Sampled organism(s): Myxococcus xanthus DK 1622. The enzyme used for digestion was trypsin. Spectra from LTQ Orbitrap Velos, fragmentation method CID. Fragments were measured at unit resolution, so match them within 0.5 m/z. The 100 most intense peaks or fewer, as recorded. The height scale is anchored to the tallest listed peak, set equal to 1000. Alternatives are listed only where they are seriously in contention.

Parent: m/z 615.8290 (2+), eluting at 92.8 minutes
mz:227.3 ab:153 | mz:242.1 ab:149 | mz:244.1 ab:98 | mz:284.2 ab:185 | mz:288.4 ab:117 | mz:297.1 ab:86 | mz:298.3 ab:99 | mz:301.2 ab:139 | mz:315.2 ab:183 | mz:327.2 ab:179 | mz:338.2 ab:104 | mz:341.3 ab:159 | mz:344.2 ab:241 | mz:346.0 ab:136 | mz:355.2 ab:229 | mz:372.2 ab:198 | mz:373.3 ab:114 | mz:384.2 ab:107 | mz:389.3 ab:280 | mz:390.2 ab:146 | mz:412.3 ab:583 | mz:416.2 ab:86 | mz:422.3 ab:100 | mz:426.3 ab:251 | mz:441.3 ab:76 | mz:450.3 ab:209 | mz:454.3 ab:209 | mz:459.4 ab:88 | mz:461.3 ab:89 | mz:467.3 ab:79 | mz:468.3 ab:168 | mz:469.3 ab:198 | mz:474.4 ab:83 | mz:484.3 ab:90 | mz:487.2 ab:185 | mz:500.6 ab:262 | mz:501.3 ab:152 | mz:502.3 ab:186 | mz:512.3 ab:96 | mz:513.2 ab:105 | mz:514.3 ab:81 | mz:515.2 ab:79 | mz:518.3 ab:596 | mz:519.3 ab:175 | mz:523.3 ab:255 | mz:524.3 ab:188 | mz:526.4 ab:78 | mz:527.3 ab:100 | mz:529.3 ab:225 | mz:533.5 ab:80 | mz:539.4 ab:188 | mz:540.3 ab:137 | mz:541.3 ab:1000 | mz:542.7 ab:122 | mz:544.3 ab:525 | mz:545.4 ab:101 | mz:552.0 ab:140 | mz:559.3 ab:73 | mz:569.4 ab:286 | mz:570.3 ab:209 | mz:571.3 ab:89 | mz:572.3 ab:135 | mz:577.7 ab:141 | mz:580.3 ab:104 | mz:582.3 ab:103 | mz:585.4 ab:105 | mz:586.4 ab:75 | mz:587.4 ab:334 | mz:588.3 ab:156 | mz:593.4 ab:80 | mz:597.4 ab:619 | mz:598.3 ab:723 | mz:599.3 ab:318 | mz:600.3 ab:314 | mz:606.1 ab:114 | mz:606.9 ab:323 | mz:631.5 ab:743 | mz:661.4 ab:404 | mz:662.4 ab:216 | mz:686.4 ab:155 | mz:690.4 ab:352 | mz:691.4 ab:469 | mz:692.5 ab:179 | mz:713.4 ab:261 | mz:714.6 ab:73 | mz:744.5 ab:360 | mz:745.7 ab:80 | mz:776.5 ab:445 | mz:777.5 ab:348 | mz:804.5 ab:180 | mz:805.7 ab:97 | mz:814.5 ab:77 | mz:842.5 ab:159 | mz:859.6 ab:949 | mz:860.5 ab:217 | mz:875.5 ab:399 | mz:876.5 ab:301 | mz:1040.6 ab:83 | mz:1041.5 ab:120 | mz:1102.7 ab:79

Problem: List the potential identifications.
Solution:
1. GAGWDILETLR, 0.99

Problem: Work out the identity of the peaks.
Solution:
288.4 → y2
344.2 → a4
372.2 → b4
389.3 → y3
469.3 → b5-18
487.2 → b5
501.3 → y4-17
518.3 → y4
519.3 → y4 M+1
523.3 → y8(2+)
552.0 → y9(2+)
582.3 → b6-18
587.4 → y10(2+)
606.9 → parent-18(2+)
631.5 → y5
713.4 → b7
714.6 → b7 M+1
744.5 → y6
814.5 → a8
842.5 → b8
859.6 → y7
860.5 → y7 M+1
1102.7 → y9